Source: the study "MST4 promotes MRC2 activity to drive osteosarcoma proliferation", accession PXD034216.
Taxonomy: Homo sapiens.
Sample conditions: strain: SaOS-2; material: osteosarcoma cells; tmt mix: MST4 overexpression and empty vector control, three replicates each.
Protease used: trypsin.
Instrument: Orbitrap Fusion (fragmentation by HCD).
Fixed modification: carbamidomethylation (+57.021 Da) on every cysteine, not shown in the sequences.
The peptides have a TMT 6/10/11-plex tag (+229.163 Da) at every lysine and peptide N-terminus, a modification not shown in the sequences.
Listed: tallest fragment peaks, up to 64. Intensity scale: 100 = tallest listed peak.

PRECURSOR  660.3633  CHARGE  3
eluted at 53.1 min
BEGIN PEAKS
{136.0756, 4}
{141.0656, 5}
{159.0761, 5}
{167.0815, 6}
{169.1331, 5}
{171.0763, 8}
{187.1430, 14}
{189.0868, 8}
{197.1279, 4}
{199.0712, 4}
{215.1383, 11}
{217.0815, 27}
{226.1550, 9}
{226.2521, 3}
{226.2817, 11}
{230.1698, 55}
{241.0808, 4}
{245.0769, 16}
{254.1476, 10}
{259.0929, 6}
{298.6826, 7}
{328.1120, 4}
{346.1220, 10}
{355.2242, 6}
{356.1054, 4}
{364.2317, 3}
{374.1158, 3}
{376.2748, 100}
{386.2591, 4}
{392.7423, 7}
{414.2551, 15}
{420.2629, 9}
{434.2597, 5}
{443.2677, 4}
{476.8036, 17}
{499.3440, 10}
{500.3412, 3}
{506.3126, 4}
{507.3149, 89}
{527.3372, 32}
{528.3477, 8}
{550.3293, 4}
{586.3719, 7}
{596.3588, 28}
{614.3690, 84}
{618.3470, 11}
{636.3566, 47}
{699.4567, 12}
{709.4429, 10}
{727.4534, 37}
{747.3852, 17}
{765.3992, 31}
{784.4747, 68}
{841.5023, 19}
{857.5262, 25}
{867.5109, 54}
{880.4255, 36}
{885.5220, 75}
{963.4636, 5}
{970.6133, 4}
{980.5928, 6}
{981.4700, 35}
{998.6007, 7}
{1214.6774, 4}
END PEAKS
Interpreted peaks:
mz,ion
376.2748,y1 +K
507.3149,y2 +M
636.3566,y3 +E
765.3992,y4 +E
880.4255,y5 +D
981.4700,y6 +T
414.2551,b2 +PS
527.3372,b3 +L
614.3690,b4 +S
727.4534,b5 +L
784.4747,b6 +G
885.5220,b7 +T
998.6007,b8 +I
1214.6774,b10 +TD
618.3470,y3-H2O
747.3852,y4-H2O
963.4636,y6-H2O
596.3588,b4-H2O
709.4429,b5-H2O
867.5109,b7-H2O
980.5928,b8-H2O
386.2591,a2
499.3440,a3
586.3719,a4
699.4567,a5
857.5262,a7
970.6133,a8
141.0656,internal GT-H2O
159.0761,internal GT
187.1430,internal TI-CO
189.0868,internal TD-CO
197.1279,internal TI-H2O
199.0712,internal TD-H2O
215.1383,internal TI
217.0815,internal TD
241.0808,internal EE-H2O
245.0769,internal DE
259.0929,internal EE
328.1120,internal TDE-H2O
346.1220,internal TDE
356.1054,internal DEE-H2O
374.1158,internal DEE
230.1698,whole tag
Best match: PSLSLGTITDEEMK 99%
Mods: only the fixed ones
Chemical formula: C80[13C]8H149N17[15N]2O29S
Mass error: -0.9 ppm
Share of listed intensity explained: 87%
Cleavages seen: 12 of 13
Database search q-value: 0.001
Precursor neutral mass: 1978.068 Da
Residues whose order the peaks leave open: P1-S2